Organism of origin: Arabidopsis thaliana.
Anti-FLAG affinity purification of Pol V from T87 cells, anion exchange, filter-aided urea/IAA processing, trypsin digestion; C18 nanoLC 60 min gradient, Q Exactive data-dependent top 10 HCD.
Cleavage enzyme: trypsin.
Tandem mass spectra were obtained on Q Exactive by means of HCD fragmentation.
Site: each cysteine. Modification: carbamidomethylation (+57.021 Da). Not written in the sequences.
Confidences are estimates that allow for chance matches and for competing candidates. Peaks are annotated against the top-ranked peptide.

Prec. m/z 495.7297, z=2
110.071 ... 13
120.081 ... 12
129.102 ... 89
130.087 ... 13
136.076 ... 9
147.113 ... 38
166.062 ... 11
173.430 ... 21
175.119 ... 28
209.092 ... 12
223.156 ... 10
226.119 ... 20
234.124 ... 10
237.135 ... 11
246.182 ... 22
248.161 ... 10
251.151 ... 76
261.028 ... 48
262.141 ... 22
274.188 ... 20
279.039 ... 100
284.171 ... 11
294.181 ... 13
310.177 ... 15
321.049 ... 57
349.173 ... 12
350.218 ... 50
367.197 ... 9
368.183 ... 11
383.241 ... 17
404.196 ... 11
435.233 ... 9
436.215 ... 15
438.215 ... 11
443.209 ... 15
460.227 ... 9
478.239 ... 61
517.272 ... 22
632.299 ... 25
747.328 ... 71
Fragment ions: 175.119: y1, 226.119: b2-H2O, 274.188: y2, 438.215: y7++, 517.272: y4, 632.299: y5, 747.328: y6
Top candidate: DKDDNEVR
Probability correct: 99%
Could also be: none
Modified residues: none; Calculated monoisotopic mass: 989.4414 Da; Matched intensity: 19%; Bonds covered: 6 of 7; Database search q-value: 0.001; Observed mass: 989.445 Da